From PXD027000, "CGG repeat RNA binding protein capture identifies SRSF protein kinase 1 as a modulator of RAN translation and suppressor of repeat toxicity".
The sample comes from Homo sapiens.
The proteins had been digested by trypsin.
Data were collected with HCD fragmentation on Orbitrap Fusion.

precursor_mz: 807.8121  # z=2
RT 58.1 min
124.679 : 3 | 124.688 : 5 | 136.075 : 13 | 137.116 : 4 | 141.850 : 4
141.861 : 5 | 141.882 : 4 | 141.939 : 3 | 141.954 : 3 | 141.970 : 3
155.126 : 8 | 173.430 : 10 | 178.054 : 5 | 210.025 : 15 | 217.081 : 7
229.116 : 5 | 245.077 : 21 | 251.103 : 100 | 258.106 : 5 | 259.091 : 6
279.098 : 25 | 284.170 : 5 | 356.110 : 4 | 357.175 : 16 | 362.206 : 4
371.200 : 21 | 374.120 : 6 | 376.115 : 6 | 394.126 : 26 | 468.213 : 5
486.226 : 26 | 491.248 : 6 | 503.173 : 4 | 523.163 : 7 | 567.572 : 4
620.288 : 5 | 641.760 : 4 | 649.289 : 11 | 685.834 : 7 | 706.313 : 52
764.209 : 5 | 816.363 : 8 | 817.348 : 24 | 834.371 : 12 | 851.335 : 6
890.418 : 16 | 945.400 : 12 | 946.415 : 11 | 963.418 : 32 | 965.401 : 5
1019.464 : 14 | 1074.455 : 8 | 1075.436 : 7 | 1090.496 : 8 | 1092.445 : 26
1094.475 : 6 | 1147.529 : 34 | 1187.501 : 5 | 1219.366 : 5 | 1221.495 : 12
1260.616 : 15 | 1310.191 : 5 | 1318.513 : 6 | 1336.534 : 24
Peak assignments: y1+ +K(+8.01) (155.126); y2+ +E (284.170); y3+ +S (371.200); y4+ +D (486.226); y5+ +Y (649.289); y6+ +G (706.313); y7+ +Q (834.371); y8+ +E (963.418); y9+ +E (1092.445); y10+ +E (1221.495); y11+ +D (1336.534); b2+ +DY (279.098); b3+ +D (394.126); b4+ +E (523.163); y1-H2O+ (137.116); y4-H2O+ (468.213); y7-H2O+ (816.363); y7-NH3+ (817.348); y8-H2O+ (945.400); y9-H2O+ (1074.455); y9-NH3+ (1075.436); y11-H2O+ (1318.513); b3-H2O+ (376.115); a2+ (251.103); int. SE (217.081); int. DE (245.077); int. EQ (258.106); int. EE (259.091); int. DEE-H2O (356.110); int. DEE (374.120); imm(Y) (136.075)
Peptide matches:
#1 DYDEEEQGYDSEK(+8.01) (prob. 0.99)
Modified residues: a heavy SILAC label on K13
Formula: C60[13C]6H91N13[15N]2O32
Mass error: -0.0 ppm
Matched intensity: 68%
Cleavages seen: 11 of 12
Protein: Serine/arginine-rich splicing factor 11 (SRSF11, Q05519)
Position in protein: 424-436
Measured neutral mass: 1613.610 Da